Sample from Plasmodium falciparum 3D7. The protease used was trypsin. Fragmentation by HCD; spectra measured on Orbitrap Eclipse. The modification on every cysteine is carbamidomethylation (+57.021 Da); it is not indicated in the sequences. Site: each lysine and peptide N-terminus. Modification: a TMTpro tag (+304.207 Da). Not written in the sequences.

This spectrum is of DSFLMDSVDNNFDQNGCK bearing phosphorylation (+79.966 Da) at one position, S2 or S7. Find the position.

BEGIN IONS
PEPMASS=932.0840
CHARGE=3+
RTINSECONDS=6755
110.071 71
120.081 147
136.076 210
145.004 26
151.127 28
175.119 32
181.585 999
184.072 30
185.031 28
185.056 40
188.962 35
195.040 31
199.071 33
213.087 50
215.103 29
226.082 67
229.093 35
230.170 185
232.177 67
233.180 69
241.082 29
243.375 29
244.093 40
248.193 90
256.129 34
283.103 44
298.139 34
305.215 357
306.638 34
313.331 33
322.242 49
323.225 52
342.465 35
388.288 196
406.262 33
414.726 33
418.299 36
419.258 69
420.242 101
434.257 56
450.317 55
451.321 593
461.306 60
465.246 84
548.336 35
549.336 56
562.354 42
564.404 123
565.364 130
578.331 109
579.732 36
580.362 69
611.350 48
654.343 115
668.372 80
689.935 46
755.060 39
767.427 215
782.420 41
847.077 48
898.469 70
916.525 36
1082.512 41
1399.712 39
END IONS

It is on S7, making the peptide DSFLMDS(+79.97)VDNNFDQNGCK. Placement on S7 fits b3 at 654.343, b4 at 767.427 and b5 at 898.469; placement on S2 does not.

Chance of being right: 99%
Ion assignments: 120.081: F immonium, 305.215: whole tag, 420.242: b1, 451.321: y1, 611.350: y2, 654.343: b3, 668.372: y3, 767.427: b4, 782.420: y4, 898.469: b5, 1082.512: b7-H3PO4